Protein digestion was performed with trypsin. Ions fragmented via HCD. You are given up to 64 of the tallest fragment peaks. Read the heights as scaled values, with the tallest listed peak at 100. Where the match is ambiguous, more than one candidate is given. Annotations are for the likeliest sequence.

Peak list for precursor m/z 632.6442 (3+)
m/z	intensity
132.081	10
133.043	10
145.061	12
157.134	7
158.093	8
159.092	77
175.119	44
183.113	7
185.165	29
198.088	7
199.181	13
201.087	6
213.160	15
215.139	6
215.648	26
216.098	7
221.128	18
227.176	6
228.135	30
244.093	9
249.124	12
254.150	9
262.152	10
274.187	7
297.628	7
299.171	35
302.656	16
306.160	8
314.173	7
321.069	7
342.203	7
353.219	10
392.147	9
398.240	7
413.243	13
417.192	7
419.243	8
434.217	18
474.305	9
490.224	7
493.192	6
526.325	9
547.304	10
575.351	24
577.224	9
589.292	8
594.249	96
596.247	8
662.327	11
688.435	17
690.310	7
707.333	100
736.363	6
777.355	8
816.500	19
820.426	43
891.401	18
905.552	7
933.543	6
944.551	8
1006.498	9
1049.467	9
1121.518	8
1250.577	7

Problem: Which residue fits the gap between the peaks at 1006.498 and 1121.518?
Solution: Gap 115.020: aspartate (D), residue mass 115.027.

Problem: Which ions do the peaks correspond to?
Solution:
175.12	y1 +R
274.19	y2 +V
434.22	y3 +C[+57.0215]
594.25	y4 +C[+57.0215]
297.63	y4 2+
707.33	y5 +I
1006.50	y7 +WL
1121.52	y8 +D
1250.58	y9 +E
228.14	b2 +LN
299.17	b3 +A
398.24	b4 +V
158.09	y1-NH3
417.19	y3-NH3
577.22	y4-NH3
690.31	y5-NH3
199.18	internal LI-CO
221.13	internal TF-CO
227.18	internal LI
249.12	internal TF
321.07	internal C[+57.0215]C[+57.0215]
392.15	internal FED
493.19	internal TFED
133.04	imm(C(cam))
159.09	imm(W)

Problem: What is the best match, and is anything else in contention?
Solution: LNAVTFEDWLIC[+57.0215]C[+57.0215]VR (almost certain, 99%)
Apparently also in the isolation window: IVEALIDQAQQLTLVSR (3+, m/z 633.03): b2 213.16, y2 262.15, b3 342.20, y4 474.31, b5 526.33, y5 575.35, y6 688.44, y8 944.55